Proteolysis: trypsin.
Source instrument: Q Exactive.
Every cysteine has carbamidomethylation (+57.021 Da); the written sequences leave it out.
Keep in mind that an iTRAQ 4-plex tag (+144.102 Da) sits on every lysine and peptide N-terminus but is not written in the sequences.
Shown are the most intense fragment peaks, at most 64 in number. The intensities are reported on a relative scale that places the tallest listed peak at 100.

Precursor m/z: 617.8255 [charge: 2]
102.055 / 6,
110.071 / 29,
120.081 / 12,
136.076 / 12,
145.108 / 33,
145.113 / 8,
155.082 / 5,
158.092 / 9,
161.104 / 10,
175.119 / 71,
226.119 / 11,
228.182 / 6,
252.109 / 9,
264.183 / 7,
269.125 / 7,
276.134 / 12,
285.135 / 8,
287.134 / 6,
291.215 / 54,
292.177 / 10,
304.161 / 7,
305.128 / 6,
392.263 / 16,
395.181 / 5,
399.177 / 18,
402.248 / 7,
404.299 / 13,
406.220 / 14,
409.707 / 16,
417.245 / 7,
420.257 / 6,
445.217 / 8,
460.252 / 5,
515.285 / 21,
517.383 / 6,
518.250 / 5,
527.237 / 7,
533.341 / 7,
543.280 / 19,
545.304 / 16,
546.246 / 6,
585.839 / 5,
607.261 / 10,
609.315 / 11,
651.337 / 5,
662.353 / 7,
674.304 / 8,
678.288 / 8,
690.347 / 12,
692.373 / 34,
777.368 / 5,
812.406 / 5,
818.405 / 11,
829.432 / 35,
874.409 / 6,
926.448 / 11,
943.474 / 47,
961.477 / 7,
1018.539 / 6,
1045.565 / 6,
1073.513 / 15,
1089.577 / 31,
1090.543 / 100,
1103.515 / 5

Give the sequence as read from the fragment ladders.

With m/z 617.8255 and charge 2+, the precursor has a neutral mass of 1233.636 Da.

y ladder (C-terminus first), start = water + proton (19.018):
y1 175.119: +156.101 = R
y2 304.161: +129.042 = E
y3 417.245: +113.084 = L/I
y4 545.304: +128.059 = Q
y5 692.373: +147.069 = F
y6 829.432: +137.059 = H
y7 943.474: +114.042 = N
Remainder from the last y ion to MH+: 291.17 = F with the terminal +144.10

b series | from N-terminus | start H+ (1.007):
b1 292.177: +291.170 = F with the terminal +144.10
b2 406.220: +114.043 = N
b3 543.280: +137.060 = H
b4 690.347: +147.067 = F
b5 818.405: +128.058 = Q
Remainder from the last b ion to MH+ minus water: 398.23 = a gap, left open

Matched to FNHFQIER, 1233.638 Da calc. Note that the steps do not separate L from I.

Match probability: 99%
Ions assigned:
imm(E) 102.06
imm(H) 110.07
imm(F) 120.08
whole tag 145.11
y1-NH3 158.09
y1 175.12
int NH 252.11
a1 264.18
int FQ 276.13
int HF 285.14
y2-NH3 287.13
b1 292.18
y2 304.16
int NHF 399.18
b2 406.22
b5(2+) 409.71
y3 417.25
a3 515.29
int NHFQ 527.24
b3 543.28
y4 545.30
precursor-NH3(2+) 609.32
a4 662.35
b4 690.35
y5 692.37
y6-NH3 812.41
b5 818.41
y6 829.43
y7-NH3 926.45
y7 943.47